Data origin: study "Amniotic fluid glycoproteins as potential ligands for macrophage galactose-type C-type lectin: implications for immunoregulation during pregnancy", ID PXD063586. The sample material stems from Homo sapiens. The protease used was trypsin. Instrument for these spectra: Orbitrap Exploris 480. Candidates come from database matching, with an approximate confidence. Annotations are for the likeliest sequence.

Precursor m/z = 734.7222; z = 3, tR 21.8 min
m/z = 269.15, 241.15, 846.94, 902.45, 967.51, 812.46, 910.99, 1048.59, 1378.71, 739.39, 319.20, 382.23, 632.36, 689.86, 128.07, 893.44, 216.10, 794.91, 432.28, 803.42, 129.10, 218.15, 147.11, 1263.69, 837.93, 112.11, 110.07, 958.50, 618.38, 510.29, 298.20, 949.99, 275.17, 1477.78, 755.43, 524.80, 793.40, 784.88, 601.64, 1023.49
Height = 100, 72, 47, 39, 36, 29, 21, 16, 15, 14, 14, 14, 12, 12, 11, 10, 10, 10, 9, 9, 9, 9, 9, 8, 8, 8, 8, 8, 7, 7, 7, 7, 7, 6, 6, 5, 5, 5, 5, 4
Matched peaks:
- y1+, 147.11
- y2+, 218.15
- y3+, 319.20
- y4+, 432.28
- y6+, 618.38
- y8+, 812.46
- y10+, 1048.59
- y10++, 524.80
- y12+, 1263.69
- y13+, 1378.71
- y13++, 689.86
- y14+, 1477.78
- y14++, 739.39
- y15++, 803.42
- y16++, 846.94
- y18++, 967.51
- b2+, 269.15
- b3+, 382.23
- b4+, 510.29
- y15-NH3++, 794.91
- y16-H2O++, 837.93
- y17-NH3++, 902.45
- y18-H2O++, 958.50
- a1+, 112.11
- a2+, 241.15
- immonium H, 110.07
Peptide call: [Delta:H(2)C(2)]-LEIQSQVDSQHVGHSVLTAK
Conf.: 85%
PTMs: an acetaldehyde adduct on the N-terminus
Monoisotopic mass: 2201.1440 Da
Error: +0.3 ppm
Precursor neutral mass: 2201.145 Da